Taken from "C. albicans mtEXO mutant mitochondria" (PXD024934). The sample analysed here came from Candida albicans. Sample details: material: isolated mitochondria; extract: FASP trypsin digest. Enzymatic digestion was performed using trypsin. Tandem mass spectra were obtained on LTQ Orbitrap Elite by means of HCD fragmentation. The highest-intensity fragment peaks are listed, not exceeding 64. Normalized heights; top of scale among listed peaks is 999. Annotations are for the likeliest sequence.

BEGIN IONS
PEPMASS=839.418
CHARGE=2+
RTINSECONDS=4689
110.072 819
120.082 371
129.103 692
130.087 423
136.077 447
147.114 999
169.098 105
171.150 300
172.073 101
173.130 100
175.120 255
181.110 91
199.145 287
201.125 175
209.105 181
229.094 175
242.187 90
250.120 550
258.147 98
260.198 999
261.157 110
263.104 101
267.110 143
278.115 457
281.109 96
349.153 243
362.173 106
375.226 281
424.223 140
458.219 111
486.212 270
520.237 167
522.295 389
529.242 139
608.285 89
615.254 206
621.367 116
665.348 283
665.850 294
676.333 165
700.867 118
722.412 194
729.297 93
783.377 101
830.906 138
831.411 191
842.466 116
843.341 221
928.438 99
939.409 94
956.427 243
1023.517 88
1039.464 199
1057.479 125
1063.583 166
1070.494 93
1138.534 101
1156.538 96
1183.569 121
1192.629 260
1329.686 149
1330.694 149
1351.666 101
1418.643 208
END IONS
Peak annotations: y2 (260.198), y1 (147.114), immonium H (110.072), y1-H2O (129.103), a2 (250.120), b2 (278.115), immonium Y (136.077), y1-NH3 (130.087), y4 (522.295), immonium F (120.082), y11^2+ isotope (665.850), y11^2+ (665.348), y3 (375.226), b4 (486.212), y10 (1192.629), b3 (349.153), b8 (956.427), b7 (843.341), b12 (1418.643), b5 (615.254), b9-H2O (1039.464), y6 (722.412), precursor-NH3^2+ isotope (831.411), int(AH) (209.105), int(NN) (229.094), int(TV) (201.125), b9-H2O^2+ (520.237), y9 (1063.583), y11 isotope (1330.694), y11 (1329.686), int(HE) (267.110), b9^2+ (529.242), precursor-NH3^2+ (830.906), b9 (1057.479), y12^2+ (700.867), y5 (621.367), a4 (458.219), int(VFD) (362.173), int(FD) (263.104), b10-H2O (1138.534), int(TV-CO) (173.130), a8 (928.438), b10 (1156.538), b8-NH3 (939.409), b6 (729.297), int(AH-CO) (181.110), y2-H2O (242.187)
Peptide candidates:
#1 NYAHENNITVFDIK	0.99
PTMs: none | Monoisotopic mass: 1676.8158 Da | Explained intensity: 84% | Backbone bonds with an ion: 12 of 13 | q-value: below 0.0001 | From protein: Medium-chain fatty acid-CoA ligase (FAA21, A0A1D8PJI7) | Location: 236-249